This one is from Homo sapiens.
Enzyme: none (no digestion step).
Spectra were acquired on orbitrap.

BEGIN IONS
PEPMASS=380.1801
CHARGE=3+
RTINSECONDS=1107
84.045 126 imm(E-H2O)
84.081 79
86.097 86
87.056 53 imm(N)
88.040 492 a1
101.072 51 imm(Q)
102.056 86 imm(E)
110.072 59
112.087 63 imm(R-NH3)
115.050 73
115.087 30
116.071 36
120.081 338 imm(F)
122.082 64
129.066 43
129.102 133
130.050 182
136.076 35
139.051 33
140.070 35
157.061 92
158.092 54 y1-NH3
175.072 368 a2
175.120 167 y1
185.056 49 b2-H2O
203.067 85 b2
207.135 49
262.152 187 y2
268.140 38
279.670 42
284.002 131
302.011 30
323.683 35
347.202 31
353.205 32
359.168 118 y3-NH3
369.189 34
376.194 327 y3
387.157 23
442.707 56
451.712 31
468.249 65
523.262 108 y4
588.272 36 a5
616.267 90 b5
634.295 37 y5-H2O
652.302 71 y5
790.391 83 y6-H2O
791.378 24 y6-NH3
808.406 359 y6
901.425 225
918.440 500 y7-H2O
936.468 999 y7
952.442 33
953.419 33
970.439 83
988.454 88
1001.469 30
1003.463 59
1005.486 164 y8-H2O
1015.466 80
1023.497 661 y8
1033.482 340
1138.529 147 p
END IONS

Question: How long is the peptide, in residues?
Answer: The peptide is 9 residues long.

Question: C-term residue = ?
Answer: That is arginine (R).

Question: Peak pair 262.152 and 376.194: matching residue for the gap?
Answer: Spacing 114.042 -> asparagine (N), residue mass 114.043.

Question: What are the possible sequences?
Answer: DSQREFNSR [99%]

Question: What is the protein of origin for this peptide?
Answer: Protein CBFA2T2 (CBFA2T2, O43439), residues 419 to 427.

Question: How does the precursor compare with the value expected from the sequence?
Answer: The mass error is +1.9 ppm, as the calculated m/z is 380.1794.